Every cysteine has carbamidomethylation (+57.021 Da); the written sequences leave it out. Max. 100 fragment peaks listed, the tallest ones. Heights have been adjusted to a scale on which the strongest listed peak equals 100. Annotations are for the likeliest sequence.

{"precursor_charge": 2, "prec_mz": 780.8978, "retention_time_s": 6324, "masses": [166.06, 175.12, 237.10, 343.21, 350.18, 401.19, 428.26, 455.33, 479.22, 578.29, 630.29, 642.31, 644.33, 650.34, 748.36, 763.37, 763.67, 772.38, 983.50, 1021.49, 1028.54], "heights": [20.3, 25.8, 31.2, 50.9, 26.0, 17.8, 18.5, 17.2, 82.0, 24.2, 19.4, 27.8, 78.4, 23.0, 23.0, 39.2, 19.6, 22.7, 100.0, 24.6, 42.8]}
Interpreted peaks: 166.06 (b1) | 237.10 (b2) | 350.18 (b3) | 479.22 (b4) | 578.29 (b5) | 644.33 (y6) | 772.38 (precursor-NH3²⁺) | 983.50 (y9)
Candidates, best first:
#1 [Formyl]-HALEVPELPPSTDK (85%)
Mass error: -1.3 ppm; Explained intensity: 52%; Cleavages seen: 6 of 13; Source protein: Cytochrome c peroxidase (cpx, O66533); Taxon: Aquifex aeolicus; Precursor neutral mass: 1559.781 Da; Stretches of unproven order: P6-L8, P9-K14

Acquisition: Material from Aquifex aeolicus was analysed. Sample conditions: strain: VF5; material: cells; medium: SME mineral medium with thiosulfate under H2/CO2; time: late exponential phase; extract: total protein extract (5% SDS), S-Trap digestion. The sample was digested using trypsin. The measurements used Q Exactive as the mass spectrometer and HCD for fragmentation.